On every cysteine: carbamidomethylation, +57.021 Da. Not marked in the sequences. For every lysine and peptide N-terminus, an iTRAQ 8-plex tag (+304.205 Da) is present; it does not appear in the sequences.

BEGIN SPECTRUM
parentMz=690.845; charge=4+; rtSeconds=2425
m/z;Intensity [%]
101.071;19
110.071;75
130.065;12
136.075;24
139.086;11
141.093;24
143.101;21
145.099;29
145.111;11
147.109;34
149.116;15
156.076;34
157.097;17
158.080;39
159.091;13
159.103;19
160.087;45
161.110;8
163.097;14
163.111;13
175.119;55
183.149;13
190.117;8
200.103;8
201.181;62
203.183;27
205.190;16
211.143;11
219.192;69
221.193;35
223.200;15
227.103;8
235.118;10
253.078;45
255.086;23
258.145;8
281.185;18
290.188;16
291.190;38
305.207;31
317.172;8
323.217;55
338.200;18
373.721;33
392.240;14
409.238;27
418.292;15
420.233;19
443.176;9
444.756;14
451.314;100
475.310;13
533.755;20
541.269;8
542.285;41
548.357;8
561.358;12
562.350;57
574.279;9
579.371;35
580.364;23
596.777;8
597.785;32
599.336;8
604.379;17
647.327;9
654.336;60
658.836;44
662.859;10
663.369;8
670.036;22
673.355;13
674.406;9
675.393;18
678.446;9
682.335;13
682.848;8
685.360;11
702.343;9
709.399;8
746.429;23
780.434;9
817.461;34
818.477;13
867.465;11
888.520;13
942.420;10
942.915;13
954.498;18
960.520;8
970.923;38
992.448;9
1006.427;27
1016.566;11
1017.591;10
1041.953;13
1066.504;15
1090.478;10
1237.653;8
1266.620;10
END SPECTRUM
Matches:
#1 SFDPEADLSHYSDDGAAVQK [99%]
Cleavages seen: 11 of 19; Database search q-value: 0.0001; Cleavage: one end was not made by the enzyme
Interpreted peaks:
  451.314 y1
  110.071 immonium H
  654.336 b3
  562.350 y2-NH3
  970.923 b15^2
  579.371 y2
  1006.427 b16^2
  136.075 immonium Y
  101.071 immonium Q
  290.188 y2^2
  1066.504 b7
  392.240 b1
  942.915 b14^2+i
  1041.953 b17^2
  1266.620 b9
  942.420 b14^2
  702.343 b10^2
  678.446 y3
  200.103 int(GAA)

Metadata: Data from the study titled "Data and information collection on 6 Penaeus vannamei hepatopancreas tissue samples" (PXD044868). organism=Penaeus vannamei. Sample conditions: material: hepatopancreas; treatment: white spot syndrome virus infection; time: 12 h post infection. Cleaved with trypsin. Instrument used: Q Exactive HF.